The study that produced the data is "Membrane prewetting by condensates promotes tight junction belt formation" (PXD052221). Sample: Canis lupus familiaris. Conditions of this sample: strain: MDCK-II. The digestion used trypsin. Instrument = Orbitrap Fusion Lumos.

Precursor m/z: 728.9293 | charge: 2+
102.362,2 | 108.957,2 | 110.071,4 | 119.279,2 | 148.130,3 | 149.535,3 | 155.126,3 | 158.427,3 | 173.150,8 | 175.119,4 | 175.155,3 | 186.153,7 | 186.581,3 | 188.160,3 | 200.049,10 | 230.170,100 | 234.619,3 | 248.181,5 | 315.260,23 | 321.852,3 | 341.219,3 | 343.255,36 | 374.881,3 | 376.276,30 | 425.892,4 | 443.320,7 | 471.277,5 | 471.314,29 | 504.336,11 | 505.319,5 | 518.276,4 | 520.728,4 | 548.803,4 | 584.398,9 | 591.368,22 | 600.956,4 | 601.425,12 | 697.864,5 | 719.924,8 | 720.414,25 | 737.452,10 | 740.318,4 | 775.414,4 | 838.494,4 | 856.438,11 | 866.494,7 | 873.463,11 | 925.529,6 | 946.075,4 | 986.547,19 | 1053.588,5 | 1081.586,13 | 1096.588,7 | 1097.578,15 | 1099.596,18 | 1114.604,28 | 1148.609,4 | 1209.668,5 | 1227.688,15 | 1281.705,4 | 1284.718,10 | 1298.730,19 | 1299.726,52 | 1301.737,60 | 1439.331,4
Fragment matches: 376.276: y1, 504.336: y2, 591.368: y3, 720.414: y4, 873.463: y5, 986.547: y6, 1114.604: y7, 343.255: b1, 471.314: b2, 584.398: b3, 737.452: b4, 866.494: b5, 1081.586: b7, 856.438: y5-NH3, 1096.588: y7-H2O, 1097.578: y7-NH3, 548.803: y7-H2O 2+, 315.260: a1, 443.320: a2, 1053.588: a7, 719.924: prec-H2O 2+, 110.071: Imm-H, 230.170: intact tag
Best candidate: (+229.16)-LQLH(+15.99)ESQK(+229.16)
Est. probability: 90%
Mods: a TMT 6/10/11-plex tag on the N-terminus, oxidation on H4 and a TMT 6/10/11-plex tag on K8 | Formula: C58[13C]8H111N15[15N]2O19 | Monoisotopic mass: 1455.8451 Da | Precursor mass error: -0.7 ppm | Intensity explained: 57% | Bond coverage: 7 of 7 | Measured neutral mass: 1455.844 Da